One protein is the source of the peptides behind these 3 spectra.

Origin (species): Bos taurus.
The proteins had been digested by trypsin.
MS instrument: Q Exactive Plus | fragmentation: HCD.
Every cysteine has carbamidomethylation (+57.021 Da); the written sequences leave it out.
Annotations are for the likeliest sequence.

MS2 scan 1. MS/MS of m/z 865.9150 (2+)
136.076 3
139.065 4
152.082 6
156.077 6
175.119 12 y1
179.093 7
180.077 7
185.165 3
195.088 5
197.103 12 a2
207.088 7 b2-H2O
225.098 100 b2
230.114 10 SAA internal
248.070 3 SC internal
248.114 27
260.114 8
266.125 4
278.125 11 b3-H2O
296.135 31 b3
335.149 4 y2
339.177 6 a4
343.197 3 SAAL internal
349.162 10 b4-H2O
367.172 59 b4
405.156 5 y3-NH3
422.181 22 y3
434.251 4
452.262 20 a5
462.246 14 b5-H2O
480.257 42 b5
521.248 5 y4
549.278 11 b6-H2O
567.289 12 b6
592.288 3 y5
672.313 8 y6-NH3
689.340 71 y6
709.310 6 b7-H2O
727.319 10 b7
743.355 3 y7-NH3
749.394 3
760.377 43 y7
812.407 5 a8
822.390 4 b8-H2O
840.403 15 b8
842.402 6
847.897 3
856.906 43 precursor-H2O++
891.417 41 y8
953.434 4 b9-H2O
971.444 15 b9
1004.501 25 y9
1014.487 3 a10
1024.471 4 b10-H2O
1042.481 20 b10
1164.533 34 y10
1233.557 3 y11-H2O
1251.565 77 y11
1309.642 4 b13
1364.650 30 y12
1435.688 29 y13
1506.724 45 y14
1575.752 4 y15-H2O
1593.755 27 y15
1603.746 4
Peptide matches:
1. HSAALSCLMAPAVSCR, secure, 99%

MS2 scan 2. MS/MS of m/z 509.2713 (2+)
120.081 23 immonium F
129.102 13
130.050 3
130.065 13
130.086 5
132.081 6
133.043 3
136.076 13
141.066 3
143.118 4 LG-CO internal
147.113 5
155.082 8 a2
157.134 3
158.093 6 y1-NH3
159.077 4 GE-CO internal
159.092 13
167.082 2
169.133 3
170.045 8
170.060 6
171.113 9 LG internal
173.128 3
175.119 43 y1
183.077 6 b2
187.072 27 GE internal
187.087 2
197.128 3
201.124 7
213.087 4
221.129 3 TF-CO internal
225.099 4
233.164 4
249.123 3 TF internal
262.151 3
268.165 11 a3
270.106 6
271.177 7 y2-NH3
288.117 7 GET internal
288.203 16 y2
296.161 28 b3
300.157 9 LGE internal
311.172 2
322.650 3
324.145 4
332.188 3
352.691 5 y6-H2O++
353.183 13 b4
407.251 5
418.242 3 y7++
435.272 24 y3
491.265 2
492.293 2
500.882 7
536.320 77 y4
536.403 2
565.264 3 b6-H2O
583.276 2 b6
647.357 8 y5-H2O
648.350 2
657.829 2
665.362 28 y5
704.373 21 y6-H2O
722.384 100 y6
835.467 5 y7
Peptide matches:
1. (-17.03)-QALGETFIR, secure, 99%

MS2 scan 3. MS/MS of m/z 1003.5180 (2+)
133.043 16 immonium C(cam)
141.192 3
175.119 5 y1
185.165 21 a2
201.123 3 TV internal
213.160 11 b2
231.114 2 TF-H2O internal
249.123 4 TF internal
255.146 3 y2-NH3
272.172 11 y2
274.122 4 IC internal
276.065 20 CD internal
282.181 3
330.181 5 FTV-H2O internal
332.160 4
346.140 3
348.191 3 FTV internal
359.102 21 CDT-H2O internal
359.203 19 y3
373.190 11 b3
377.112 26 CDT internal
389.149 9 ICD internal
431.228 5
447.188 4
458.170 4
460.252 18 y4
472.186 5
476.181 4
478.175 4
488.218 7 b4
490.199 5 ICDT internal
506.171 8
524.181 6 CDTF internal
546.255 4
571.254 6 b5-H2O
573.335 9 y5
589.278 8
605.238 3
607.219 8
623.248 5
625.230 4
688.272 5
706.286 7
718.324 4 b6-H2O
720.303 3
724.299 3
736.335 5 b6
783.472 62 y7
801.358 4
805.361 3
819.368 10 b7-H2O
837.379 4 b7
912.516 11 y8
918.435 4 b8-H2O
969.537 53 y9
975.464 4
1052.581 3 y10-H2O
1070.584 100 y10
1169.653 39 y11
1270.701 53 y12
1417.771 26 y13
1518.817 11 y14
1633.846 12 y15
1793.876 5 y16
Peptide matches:
1. VICDTFTVTGEPLLTSPR, secure, 99%

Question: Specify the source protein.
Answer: Lengsin (LGSN, F1MZE0).

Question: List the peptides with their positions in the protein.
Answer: VICDTFTVTGEPLLTSPR (233-250), HSAALSCLMAPAVSCR (416-431), QALGETFIR (539-547).

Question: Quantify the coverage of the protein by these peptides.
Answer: 43 of the 574 residues, or 7%.